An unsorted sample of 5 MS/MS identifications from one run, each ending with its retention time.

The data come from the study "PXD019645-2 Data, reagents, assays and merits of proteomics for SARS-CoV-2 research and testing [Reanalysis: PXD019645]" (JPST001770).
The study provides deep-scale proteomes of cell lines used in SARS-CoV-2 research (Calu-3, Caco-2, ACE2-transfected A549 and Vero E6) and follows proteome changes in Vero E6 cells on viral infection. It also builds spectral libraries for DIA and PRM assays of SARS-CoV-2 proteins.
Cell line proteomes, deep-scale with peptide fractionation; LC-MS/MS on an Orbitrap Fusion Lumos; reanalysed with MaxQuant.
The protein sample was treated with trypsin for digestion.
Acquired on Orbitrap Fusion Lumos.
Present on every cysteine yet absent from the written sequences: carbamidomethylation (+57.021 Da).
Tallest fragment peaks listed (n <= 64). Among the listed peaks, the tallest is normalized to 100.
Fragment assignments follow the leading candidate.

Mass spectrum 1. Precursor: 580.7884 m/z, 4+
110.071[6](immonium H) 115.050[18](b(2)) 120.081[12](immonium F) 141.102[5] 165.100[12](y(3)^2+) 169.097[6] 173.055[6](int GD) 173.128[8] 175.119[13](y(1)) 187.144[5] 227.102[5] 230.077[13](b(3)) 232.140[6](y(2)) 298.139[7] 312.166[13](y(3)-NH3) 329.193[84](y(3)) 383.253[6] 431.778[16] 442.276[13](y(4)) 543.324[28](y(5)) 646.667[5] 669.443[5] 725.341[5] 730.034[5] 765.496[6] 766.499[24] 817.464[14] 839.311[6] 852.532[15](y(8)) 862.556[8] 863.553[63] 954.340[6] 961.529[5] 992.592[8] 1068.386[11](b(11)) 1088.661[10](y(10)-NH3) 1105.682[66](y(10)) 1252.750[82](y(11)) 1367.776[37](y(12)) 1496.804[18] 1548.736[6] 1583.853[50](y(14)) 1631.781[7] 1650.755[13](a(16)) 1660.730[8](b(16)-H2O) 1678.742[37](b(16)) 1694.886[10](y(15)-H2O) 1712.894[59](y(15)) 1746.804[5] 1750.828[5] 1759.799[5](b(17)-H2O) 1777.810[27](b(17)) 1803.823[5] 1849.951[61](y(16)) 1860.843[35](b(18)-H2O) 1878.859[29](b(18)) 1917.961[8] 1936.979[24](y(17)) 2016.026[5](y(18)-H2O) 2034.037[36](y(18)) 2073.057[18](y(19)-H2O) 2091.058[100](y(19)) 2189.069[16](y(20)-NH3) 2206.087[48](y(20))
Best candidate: GGDGPSHESEDFPRPLVTLPGR (prob. 0.99)
Eluted at 10.1 min

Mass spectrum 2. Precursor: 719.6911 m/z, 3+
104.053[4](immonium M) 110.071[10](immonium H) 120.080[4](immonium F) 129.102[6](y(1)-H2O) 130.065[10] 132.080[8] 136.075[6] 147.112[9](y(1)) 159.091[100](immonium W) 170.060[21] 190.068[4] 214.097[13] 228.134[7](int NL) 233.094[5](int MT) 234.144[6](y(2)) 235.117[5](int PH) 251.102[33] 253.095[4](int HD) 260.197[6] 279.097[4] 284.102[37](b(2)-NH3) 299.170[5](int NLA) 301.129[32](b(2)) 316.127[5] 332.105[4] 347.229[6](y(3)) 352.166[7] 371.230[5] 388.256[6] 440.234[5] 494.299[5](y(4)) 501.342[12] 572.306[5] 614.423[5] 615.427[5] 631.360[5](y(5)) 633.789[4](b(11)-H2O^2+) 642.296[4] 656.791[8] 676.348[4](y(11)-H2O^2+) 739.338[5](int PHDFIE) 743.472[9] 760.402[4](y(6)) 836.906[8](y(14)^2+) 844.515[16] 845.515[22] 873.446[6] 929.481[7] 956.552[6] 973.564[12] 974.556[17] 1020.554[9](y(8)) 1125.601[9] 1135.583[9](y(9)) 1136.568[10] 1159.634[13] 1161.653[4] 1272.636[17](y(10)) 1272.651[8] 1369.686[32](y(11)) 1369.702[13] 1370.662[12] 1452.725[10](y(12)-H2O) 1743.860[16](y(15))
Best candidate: WNLAAMTPHDFIEHFLSK (prob. 0.99)
Apparently also in the isolation window: DYWETELLQLK (2+, m/z 719.37): y(2) 260.197, b(2) 279.097, y(3) 388.256, y(4) 501.342, y(5) 614.423, y(7) 844.515, y(9) 1159.634
Eluted at 15.9 min

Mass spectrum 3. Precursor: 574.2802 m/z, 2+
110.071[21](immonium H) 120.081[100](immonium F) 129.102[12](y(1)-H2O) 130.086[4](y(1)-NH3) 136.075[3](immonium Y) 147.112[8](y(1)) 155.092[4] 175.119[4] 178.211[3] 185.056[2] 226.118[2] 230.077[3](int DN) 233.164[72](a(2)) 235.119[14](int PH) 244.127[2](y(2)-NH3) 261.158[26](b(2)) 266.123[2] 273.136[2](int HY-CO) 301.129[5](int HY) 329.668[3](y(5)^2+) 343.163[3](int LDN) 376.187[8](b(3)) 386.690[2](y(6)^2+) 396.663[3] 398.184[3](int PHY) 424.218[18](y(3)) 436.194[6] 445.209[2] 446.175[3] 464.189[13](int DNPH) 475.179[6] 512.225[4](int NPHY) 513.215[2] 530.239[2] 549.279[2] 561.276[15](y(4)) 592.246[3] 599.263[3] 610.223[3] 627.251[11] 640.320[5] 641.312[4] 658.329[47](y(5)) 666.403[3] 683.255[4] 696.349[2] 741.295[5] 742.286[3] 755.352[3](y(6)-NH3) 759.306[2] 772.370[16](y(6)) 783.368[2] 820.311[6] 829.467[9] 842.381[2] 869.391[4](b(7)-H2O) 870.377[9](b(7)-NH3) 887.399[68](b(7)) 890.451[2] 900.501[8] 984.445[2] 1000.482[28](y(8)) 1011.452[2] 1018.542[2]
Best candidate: FLDNPHYNK (prob. 0.99)
Eluted at 5.2 min

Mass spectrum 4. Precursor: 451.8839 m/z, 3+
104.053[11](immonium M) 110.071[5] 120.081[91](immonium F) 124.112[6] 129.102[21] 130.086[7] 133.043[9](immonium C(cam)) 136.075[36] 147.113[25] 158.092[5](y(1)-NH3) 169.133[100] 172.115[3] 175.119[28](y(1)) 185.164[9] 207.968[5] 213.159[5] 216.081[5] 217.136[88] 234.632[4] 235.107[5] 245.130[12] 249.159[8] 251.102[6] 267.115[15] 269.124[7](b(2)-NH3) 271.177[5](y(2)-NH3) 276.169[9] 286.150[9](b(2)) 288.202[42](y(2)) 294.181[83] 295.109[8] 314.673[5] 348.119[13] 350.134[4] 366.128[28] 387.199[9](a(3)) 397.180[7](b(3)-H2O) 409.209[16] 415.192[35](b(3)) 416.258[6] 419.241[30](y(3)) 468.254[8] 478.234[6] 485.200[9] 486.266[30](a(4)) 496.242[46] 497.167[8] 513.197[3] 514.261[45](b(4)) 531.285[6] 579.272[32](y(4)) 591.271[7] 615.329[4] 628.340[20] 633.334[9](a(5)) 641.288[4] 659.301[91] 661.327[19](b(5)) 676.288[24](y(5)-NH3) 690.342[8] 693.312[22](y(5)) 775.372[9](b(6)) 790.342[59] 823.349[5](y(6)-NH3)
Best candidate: EREVFNCMLR (prob. 0.99)
Eluted at 8.0 min

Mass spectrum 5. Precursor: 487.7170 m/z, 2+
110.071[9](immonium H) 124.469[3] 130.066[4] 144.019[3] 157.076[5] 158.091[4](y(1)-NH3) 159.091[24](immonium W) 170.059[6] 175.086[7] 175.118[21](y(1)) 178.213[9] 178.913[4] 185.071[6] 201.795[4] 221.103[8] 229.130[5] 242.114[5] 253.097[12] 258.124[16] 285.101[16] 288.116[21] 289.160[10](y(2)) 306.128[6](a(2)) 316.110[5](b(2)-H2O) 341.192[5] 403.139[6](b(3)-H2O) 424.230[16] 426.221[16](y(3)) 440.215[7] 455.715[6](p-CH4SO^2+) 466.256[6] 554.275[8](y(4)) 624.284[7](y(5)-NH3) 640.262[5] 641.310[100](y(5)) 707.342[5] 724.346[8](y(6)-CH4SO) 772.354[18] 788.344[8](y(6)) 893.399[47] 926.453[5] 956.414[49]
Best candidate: WM(+15.99)SQHNR (prob. 0.99)
Eluted at 2.3 min